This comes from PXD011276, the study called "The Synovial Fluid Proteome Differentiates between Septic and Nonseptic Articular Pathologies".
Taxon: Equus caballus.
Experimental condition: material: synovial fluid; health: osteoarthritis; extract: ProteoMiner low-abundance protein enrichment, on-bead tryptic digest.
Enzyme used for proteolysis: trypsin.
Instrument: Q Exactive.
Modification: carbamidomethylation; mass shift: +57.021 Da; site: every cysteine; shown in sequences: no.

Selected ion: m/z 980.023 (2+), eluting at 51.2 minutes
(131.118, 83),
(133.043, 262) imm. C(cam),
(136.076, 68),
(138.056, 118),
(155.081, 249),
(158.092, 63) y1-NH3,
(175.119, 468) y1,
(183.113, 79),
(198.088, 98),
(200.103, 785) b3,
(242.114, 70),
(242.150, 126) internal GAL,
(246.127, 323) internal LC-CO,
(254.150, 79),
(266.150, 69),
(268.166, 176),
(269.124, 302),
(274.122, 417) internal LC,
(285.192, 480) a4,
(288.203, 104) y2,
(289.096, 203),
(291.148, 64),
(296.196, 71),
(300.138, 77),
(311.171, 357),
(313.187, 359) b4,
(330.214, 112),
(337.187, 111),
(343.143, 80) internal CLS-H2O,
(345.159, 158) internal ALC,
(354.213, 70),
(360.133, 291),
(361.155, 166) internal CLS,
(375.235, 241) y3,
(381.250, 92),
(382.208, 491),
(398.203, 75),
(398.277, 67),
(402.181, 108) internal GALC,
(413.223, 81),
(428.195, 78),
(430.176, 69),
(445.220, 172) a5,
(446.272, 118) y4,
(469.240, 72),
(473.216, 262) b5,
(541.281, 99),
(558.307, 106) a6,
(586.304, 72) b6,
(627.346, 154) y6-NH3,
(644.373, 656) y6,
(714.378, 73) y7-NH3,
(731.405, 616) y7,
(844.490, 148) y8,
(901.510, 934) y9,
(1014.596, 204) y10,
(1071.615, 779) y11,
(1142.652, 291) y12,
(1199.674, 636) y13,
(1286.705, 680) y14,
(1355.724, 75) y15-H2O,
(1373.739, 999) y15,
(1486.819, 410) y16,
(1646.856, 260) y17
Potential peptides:
- AGALCLSSGAGLGLSPTASLR (99%)
Formula: C82H143N25O28S | Monoisotopic mass: 1958.0255 Da | Matched intensity: 75% | Bonds covered: 17 of 20 | From protein: Alpha-2-macroglobulin (A2M, F6RI47) | Protein positions: 770-790 | Protein's organism: Equus caballus | Precursor neutral mass: 1958.031 Da | Order taken from the database: A1-A3, P16-T17